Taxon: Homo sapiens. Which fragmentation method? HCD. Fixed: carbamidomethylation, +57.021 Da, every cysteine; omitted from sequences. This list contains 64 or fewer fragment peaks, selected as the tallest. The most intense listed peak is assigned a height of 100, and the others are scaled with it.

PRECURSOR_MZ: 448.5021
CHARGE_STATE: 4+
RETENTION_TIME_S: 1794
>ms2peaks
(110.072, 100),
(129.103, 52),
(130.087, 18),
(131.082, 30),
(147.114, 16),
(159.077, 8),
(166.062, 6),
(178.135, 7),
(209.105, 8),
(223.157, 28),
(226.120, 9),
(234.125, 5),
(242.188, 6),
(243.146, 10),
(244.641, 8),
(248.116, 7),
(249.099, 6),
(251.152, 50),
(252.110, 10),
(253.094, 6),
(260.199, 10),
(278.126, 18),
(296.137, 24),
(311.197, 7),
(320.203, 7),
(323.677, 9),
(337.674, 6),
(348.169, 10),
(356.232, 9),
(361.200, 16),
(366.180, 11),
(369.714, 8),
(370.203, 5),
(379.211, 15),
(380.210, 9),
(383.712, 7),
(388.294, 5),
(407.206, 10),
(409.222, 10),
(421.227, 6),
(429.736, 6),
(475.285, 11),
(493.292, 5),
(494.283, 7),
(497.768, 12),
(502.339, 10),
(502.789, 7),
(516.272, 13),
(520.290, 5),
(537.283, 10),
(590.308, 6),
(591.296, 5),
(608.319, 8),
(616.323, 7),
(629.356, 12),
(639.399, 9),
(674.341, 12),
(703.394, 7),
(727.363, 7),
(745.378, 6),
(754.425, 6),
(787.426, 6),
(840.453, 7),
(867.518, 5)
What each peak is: 110.072 [imm(H)] | 129.103 [y1-H2O] | 130.087 [y1-NH3] | 131.082 [a2] | 147.114 [y1] | 159.077 [b2] | 209.105 [internal-AH] | 223.157 [internal-HL-CO] | 242.188 [y2-H2O] | 243.146 [internal-NK] | 251.152 [internal-HL] | 252.110 [internal-HN] | 253.094 [internal-DH] | 260.199 [y2] | 278.126 [b3-H2O] | 296.137 [b3] | 320.203 [y5++] | 337.674 [b6++] | 356.232 [internal-NKI] | 366.180 [internal-HLD] | 379.211 [internal-HLQ] | 380.210 [internal-HNK] | 388.294 [y3] | 409.222 [b4] | 493.292 [internal-HNKI] | 502.339 [y4] | 502.789 [y8++] | 516.272 [internal-HLQH] | 537.283 [b5] | 639.399 [y5] | 674.341 [b6] | 754.425 [y6] | 787.426 [b7] | 867.518 [y7]
Peptide call: SAHLQHLHLDHNKIK - 99%
Molecular formula: C79H127N27O21 | Error: +5.2 ppm | Share of listed intensity explained: 71% | Bonds covered: 13 of 14 | Protein: Keratocan (KERA, O60938) | Protein's organism: Homo sapiens | Neutral mass: 1789.979 Da | Order taken from the database: S1-A2